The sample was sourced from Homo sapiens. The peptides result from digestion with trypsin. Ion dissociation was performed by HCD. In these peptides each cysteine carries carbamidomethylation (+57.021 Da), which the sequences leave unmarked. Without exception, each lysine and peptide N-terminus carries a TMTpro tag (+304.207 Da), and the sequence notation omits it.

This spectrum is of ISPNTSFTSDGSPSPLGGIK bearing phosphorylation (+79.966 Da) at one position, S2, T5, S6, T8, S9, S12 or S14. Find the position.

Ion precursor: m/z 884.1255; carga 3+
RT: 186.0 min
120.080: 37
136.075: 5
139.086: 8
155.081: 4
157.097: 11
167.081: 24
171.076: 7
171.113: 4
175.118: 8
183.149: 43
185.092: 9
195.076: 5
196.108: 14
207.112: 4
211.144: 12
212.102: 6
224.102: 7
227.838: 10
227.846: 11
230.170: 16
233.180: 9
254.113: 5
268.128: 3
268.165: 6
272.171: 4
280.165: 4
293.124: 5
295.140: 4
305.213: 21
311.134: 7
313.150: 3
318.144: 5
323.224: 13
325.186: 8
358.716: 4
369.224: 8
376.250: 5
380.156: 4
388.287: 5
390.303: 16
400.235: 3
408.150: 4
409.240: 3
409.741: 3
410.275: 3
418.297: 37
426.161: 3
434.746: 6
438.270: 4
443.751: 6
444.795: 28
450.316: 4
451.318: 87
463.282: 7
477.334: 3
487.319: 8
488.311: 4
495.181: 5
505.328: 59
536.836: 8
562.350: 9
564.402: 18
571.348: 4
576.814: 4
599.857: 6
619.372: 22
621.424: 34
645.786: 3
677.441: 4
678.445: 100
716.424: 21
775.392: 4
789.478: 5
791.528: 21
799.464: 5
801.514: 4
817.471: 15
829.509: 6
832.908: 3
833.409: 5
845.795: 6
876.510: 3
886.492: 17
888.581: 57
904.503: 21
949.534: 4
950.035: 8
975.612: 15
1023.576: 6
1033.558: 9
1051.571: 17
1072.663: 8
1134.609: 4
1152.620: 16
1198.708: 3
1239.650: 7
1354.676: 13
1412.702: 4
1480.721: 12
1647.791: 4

With the modification at S12, the peptide reads ISPNTSFTSDGS(ph)PSPLGGIK. When tested against y8^2 at 536.836, y7 at 975.612 and y8 at 1072.663, the placement at S12 holds and the placement at S14 does not. b9 at 1239.650 and b10 at 1354.676 can be matched with the modification on S12, but not with it on S9. Fits S12, not T8: b8 at 1152.620, b9 at 1239.650 and b10 at 1354.676.

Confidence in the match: 99%
Peak identities:
mz,ion
678.445,y4
451.318,y1
505.328,b2
888.581,y6
183.149,int(PL-28)
418.297,b1
120.080,F immonium
621.424,y3
444.795,y6^2
167.081,int(SP-18)
904.503,b6
791.528,y5
716.424,b4
305.213,whole tag
564.402,y2
886.492,b6-18
1051.571,b7
1152.620,b8
390.303,a1
817.471,b5
975.612,y7
1354.676,b10
211.144,int(PL)
1480.721,b12-98
157.097,int(SP-28)
185.092,int(SP)
1033.558,b7-18
1072.663,y8
487.319,b2-18
325.186,int(PLGG)
536.836,y8^2
1239.650,b9
268.165,int(PLG)
1023.576,a7
212.102,int(PN)
599.857,y10-98^2
789.478,a5
799.464,b5-18
571.348,y9-98^2
438.270,int(PLGGI)
295.140,int(PNT-18)
1134.609,b8-18
488.311,y7^2
171.113,int(LG)
313.150,int(PNT)
876.510,a6
477.334,a2
1198.708,y10-98